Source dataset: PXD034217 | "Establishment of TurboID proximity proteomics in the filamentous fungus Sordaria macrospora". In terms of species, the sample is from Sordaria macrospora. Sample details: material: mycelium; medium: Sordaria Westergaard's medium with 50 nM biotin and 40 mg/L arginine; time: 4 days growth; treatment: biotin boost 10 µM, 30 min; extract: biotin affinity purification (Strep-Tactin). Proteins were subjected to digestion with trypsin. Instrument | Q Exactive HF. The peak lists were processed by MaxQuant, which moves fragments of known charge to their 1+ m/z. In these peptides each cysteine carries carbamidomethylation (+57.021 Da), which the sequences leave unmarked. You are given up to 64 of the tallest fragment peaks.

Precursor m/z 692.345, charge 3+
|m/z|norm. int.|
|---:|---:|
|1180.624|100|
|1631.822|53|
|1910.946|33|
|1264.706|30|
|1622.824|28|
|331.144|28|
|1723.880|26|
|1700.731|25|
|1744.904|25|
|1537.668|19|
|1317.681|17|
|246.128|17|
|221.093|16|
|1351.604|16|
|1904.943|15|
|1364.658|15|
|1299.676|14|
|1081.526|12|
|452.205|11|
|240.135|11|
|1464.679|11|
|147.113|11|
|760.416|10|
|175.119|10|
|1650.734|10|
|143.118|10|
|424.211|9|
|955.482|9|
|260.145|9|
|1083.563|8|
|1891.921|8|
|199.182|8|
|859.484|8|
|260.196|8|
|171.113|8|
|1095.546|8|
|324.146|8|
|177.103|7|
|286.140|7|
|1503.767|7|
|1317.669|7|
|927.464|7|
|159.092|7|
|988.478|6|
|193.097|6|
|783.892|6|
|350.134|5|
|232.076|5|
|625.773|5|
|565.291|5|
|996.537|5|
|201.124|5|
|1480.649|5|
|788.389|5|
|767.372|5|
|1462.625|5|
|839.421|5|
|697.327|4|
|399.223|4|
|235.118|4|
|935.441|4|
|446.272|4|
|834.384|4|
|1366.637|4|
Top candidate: VACIGAWHPSHVQWTVAR, probable
Mods: only the fixed ones | Calculated monoisotopic mass: 2074.0319 Da | Share of listed intensity explained: 45% | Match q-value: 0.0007 | Protein match: Large ribosomal subunit protein uL3 (SMACR_04198, A0A8S8ZHN6) | Protein positions: 250-267 | Precursor neutral mass: 2074.013 Da | Order not fixed by the main ion series: V1-A2, G5-A6, Q13-W14, T15-A17
Ion assignments:
| m/z | ion |
|---|---|
| 143.118 | a2 |
| 159.092 | Imm-W |
| 171.113 | b2 |
| 175.119 | y1 |
| 201.124 | internal TV |
| 232.076 | internal AC |
| 235.118 | internal HP |
| 324.146 | internal WH |
| 331.144 | b3 |
| 446.272 | y4 |
| 452.205 | internal GAWH |
| 760.416 | y6 |
| 859.484 | y7 |
| 996.537 | y8 |
| 1083.563 | y9 |
| 1180.624 | y10 |
| 1299.676 | y11-H2O |
| 1317.681 | y11 |
| 1503.767 | y12 |
| 1631.822 | y14 |
| 1744.904 | y15 |
| 1904.943 | y16 |